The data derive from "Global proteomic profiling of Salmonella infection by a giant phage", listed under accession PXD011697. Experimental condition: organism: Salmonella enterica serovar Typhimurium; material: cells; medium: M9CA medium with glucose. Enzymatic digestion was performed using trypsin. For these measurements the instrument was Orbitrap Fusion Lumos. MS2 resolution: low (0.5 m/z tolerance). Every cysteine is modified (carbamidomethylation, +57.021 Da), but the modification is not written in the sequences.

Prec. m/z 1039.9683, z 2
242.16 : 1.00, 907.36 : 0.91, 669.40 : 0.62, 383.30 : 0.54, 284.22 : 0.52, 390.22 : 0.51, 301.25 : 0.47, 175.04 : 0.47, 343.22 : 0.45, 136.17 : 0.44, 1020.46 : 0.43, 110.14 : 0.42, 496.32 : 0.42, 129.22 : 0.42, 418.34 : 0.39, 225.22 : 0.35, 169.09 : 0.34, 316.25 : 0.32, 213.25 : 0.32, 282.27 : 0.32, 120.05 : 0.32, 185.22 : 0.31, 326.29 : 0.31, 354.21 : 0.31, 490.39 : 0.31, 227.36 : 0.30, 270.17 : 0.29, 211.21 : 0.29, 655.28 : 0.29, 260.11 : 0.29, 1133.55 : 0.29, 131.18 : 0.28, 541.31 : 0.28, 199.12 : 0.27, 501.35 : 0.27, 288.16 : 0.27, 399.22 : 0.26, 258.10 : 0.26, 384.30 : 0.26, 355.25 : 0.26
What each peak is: y3 390.22; y8 907.36; y9 1020.46; y10 1133.55; b2 242.16; b3 343.22; b2-NH3 225.22; a4 501.35; imm H 110.14; imm Y 136.17
Matches: {"IQTWCEQILGEMAEHYA": 0.90}
Modified residues: only the fixed ones; Formula: C91H135N23O29S2; Calculated monoisotopic mass: 2077.9237 Da; Matched intensity: 33%; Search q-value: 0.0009; Measured neutral mass: 2077.922 Da